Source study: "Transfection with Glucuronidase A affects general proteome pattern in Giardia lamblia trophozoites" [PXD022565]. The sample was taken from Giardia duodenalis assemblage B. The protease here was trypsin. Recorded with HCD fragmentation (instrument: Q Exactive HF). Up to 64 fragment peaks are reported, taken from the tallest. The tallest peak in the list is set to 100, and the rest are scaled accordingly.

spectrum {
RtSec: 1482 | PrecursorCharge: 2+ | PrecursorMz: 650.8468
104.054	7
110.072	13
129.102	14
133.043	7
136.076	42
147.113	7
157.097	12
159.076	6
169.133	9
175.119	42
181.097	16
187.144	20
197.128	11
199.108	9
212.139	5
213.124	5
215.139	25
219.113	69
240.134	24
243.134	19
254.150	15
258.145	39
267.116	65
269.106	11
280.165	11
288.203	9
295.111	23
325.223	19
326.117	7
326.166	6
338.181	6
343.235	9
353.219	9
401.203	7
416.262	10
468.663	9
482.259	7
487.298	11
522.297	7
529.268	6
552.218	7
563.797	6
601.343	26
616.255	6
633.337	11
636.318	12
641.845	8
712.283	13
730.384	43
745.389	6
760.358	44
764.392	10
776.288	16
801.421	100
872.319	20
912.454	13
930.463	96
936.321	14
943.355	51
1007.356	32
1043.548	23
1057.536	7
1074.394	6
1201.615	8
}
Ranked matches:
- VGTLEAENAQLR 99%
Mods: none
Theoretical neutral mass: 1299.6783 Da
Mass error: +0.6 ppm
Bond coverage: 11 of 11
Protein match: Chromosome segregation protein SMC/ spindle pole protein (QR46_3938, A0A132NPS5)
Residues: 55-66
Fragment ions: 129.102: a2, 157.097: b2, 159.076: internal GT, 175.119: y1, 187.144: internal TL-28, 197.128: internal TL-18, 215.139: internal TL, 240.134: b3-18, 243.134: internal LE, 258.145: b3, 288.203: y2, 353.219: b4-18, 401.203: internal GTLE, 416.262: y3, 482.259: b5-18, 487.298: y4, 563.797: y10-18^2, 601.343: y5, 641.845: precursor-18^2, 730.384: y6, 801.421: y7, 912.454: y8-18, 930.463: y8, 1043.548: y9, 1201.615: y11
Likely co-fragmented peptide: YMAC(+57.02)C(+57.02)MM(+15.99)YR (2+, m/z 651.23): 295.111: b2, 338.181: y2, 616.255: y4, 776.288: y5, 936.321: y6, 1007.356: y7